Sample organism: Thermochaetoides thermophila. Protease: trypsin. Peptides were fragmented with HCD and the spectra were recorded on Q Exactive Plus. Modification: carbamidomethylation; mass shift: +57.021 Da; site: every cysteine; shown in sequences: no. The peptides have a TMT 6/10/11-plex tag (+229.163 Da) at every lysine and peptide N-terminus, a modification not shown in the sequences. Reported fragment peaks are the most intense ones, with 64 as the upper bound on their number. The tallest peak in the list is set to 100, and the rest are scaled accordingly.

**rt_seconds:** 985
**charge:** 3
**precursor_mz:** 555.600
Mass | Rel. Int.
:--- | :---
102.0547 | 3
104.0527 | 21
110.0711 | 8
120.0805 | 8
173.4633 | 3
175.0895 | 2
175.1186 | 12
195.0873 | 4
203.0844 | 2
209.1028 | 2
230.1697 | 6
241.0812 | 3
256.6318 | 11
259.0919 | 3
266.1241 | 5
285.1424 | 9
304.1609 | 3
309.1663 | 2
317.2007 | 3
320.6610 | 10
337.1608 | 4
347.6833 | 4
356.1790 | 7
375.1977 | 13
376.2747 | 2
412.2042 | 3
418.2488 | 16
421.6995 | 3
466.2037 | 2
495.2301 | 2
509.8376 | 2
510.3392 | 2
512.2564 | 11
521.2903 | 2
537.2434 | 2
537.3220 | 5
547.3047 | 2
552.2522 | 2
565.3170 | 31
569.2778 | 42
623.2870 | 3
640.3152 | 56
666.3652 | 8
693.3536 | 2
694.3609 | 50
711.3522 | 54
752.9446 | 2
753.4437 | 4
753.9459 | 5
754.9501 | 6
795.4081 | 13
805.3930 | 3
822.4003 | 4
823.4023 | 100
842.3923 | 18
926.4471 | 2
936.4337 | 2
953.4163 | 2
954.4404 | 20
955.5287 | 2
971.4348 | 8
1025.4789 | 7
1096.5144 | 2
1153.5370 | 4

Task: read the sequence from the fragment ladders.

A neutral mass of 1663.778 Da follows from the precursor at m/z 555.600 with charge 3+.

The y ions, taken from the C-terminus, build up from water plus a proton (19.018):
y1 175.1186: +156.1008 = R
y2 304.1609: +129.0423 = E
y3 375.1977: +71.0368 = A
y4 512.2564: +137.0587 = H
y5 569.2778: +57.0214 = G
y6 640.3152: +71.0374 = A
y7 711.3522: +71.0370 = A
y8 842.3923: +131.0401 = M
y9 971.4348: +129.0425 = E
Remainder from the last y ion to MH+: 693.35 = residues not identified by this step

With a proton (1.007) as the starting point, the b ladder from the N-terminus reads:
b1 317.2007: +316.1934 = S with the terminal +229.16
b2 418.2488: +101.0481 = T
b3 565.3170: +147.0682 = F
b4 694.3609: +129.0439 = E
b5 823.4023: +129.0414 = E
b6 954.4404: +131.0381 = M
b7 1025.4789: +71.0385 = A
b8 1096.5144: +71.0355 = A
b9 1153.5370: +57.0226 = G

Result: STFEEMAAGHAER, 1663.783 Da (calculated).

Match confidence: 0.99
Assignments: 175.12 [y1]; 304.16 [y2]; 375.20 [y3]; 512.26 [y4]; 256.63 [y4^2]; 569.28 [y5]; 285.14 [y5^2]; 640.32 [y6]; 320.66 [y6^2]; 711.35 [y7]; 356.18 [y7^2]; 842.39 [y8]; 421.70 [y8^2]; 971.43 [y9]; 317.20 [b1]; 418.25 [b2]; 565.32 [b3]; 694.36 [b4]; 823.40 [b5]; 954.44 [b6]; 1025.48 [b7]; 1096.51 [b8]; 1153.54 [b9]; 495.23 [y4-NH3]; 552.25 [y5-NH3]; 623.29 [y6-NH3]; 953.42 [y9-H2O]; 547.30 [b3-H2O]; 805.39 [b5-H2O]; 936.43 [b6-H2O]; 537.32 [a3]; 666.37 [a4]; 795.41 [a5]; 926.45 [a6]; 175.09 [internal MA-CO]; 195.09 [internal GH]; 203.08 [internal MA]; 209.10 [internal HA]; 241.08 [internal EE-H2O]; 259.09 [internal EE]; 266.12 [internal AGH]; 337.16 [internal AAGH]; 102.05 [imm. E]; 104.05 [imm. M]; 110.07 [imm. H]; 120.08 [imm. F]; 230.17 [intact tag]